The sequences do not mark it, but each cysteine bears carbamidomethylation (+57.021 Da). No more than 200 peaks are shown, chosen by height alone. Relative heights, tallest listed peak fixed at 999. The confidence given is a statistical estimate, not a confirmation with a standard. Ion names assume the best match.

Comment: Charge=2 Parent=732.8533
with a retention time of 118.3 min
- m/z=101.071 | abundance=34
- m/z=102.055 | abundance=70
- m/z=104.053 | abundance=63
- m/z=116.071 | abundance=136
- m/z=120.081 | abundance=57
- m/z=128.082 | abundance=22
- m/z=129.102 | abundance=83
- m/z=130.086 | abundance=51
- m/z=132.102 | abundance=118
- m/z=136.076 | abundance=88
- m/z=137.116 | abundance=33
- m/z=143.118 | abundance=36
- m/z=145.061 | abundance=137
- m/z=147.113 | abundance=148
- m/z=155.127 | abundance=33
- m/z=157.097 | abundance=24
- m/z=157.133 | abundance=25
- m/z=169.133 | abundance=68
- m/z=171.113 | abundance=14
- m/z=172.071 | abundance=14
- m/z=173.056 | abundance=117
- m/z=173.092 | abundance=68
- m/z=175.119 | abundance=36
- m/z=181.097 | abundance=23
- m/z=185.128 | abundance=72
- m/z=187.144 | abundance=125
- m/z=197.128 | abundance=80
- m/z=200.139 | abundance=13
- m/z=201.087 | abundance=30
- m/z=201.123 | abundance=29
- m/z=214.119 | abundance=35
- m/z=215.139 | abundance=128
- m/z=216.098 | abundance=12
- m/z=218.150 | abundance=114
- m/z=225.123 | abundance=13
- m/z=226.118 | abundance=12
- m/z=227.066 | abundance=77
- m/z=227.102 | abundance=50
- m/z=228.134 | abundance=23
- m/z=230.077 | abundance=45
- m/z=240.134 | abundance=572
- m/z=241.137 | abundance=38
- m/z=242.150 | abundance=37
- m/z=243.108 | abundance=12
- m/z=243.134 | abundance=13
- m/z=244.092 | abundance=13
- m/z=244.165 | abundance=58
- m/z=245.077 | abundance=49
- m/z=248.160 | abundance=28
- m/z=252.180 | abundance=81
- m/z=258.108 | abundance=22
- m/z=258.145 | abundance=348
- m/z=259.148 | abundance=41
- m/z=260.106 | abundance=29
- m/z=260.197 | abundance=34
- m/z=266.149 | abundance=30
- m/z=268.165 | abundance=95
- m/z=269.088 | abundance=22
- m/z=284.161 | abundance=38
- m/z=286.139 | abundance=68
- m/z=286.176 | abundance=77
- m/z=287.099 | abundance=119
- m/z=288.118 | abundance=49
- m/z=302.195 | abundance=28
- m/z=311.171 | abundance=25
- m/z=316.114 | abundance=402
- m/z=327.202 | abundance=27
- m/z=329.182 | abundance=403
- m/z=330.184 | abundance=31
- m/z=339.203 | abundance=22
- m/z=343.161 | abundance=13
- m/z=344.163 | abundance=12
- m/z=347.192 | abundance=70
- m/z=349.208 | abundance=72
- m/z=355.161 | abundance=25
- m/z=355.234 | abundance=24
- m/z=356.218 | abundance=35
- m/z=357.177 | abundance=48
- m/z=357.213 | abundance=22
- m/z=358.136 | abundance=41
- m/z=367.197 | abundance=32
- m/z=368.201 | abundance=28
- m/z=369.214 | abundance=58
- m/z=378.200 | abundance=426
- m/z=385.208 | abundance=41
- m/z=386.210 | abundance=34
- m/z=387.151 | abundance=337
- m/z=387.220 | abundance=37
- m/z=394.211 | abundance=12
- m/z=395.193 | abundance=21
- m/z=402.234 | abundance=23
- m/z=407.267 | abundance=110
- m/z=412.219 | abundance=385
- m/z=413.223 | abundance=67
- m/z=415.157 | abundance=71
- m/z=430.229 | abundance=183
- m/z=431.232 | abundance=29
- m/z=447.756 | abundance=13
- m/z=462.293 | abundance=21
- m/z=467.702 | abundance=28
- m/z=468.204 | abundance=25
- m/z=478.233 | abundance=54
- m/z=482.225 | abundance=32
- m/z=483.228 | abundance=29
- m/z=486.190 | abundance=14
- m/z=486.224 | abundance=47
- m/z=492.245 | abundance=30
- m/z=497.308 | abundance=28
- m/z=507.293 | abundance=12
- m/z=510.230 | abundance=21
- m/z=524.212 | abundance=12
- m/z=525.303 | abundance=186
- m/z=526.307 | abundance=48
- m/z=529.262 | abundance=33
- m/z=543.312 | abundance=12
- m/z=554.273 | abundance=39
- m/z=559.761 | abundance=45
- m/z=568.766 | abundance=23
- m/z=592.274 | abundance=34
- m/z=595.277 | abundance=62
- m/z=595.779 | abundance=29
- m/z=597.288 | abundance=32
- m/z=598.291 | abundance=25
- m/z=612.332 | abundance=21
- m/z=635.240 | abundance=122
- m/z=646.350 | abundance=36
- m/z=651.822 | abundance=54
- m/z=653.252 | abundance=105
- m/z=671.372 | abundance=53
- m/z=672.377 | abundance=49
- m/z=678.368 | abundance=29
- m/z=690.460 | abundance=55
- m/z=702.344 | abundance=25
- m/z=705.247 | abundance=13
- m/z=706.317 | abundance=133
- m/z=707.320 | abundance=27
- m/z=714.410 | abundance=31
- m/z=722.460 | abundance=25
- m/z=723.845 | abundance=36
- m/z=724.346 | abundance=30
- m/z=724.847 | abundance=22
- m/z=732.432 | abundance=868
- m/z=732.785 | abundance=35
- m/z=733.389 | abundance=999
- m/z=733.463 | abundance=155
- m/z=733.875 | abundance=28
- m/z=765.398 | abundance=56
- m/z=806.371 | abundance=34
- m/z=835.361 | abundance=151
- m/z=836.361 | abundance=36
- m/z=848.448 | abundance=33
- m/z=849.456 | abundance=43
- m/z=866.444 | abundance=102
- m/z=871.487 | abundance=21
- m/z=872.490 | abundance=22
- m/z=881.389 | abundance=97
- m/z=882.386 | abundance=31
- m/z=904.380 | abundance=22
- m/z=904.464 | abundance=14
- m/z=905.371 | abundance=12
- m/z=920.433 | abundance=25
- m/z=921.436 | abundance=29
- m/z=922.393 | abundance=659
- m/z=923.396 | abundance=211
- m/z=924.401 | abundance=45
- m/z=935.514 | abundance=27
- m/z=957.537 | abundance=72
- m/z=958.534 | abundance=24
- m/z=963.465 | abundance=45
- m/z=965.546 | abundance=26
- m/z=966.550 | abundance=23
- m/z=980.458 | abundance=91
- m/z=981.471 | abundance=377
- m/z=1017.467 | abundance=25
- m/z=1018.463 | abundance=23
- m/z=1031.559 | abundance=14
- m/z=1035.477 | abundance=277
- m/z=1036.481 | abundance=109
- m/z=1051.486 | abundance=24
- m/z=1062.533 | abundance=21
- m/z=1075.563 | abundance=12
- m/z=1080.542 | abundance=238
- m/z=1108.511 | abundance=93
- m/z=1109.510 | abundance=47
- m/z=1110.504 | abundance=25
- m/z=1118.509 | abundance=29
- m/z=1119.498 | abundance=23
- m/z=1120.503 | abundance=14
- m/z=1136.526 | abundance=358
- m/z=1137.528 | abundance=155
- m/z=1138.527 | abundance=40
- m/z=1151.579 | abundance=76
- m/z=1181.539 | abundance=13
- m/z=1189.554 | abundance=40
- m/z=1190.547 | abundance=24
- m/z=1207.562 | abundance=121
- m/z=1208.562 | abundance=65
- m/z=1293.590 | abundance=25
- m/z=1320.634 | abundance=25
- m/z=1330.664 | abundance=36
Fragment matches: 147.11 is y1 | 218.15 is y2 | 347.19 is y3 | 478.23 is y4 | 592.27 is y5 | 706.32 is y6 | 835.36 is y7 | 922.39 is y8 | 1035.48 is y9 | 1136.53 is y10 | 568.77 is y10 2+ | 1207.56 is y11 | 1320.63 is y12 | 145.06 is b1 | 258.15 is b2 | 329.18 is b3 | 430.23 is b4 | 543.31 is b5 | 1118.51 is b10 | 129.10 is y1-H2O | 130.09 is y1-NH3 | 200.14 is y2-H2O | 201.12 is y2-NH3 | 904.38 is y8-H2O | 905.37 is y8-NH3 | 1017.47 is y9-H2O | 1119.50 is y10-NH3 | 559.76 is y10-H2O 2+ | 1189.55 is y11-H2O | 595.28 is y11-H2O 2+ | 651.82 is y12-H2O 2+ | 240.13 is b2-H2O | 311.17 is b3-H2O | 412.22 is b4-H2O | 525.30 is b5-H2O | 612.33 is b6-H2O | 402.23 is a4 | 723.85 is precursor-H2O 2+ | 157.13 is int(LA-CO) | 173.09 is int(AT) | 185.13 is int(LA) | 187.14 is int(TL-CO) | 197.13 is int(TL-H2O) | 201.09 is int(EA) | 215.14 is int(TL) | 216.10 is int(EN-CO) | 244.09 is int(EN) | 268.17 is int(LAT-H2O) | 286.18 is int(LAT) | 358.14 is int(ENN) | 102.06 is E immonium | 104.05 is M immonium | 241.14 is b2-H2O isotope | 259.15 is b2 isotope | 330.18 is b3 isotope | 413.22 is b4-H2O isotope | 431.23 is b4 isotope | 526.31 is b5-H2O isotope | 595.78 is y11-H2O 2+ isotope | 707.32 is y6 isotope | 724.35 is precursor-H2O 2+ isotope | 724.85 is precursor-H2O 2+ 2nd isotope | 836.36 is y7 isotope | 923.40 is y8 isotope | 924.40 is y8 2nd isotope | 1018.46 is y9-H2O isotope | 1036.48 is y9 isotope | 1120.50 is y10-NH3 isotope | 1137.53 is y10 isotope | 1138.53 is y10 2nd isotope | 1190.55 is y11-H2O isotope | 1208.56 is y11 isotope
Likeliest peptide: [Carbamyl]-TLATLSENNMEAK
Reliability: confident
Explained intensity: 45%; Order taken from the database: none

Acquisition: The sample analysed here came from Homo sapiens. Sample conditions: material: cells; strain: 143B.TK- and its rho0 derivative (mixed); method: SILAC labelling, Q Exactive; silac mix: rho0 cells versus parental 143B.TK- cells. The proteins underwent trypsin digestion. Fragmentation type: HCD.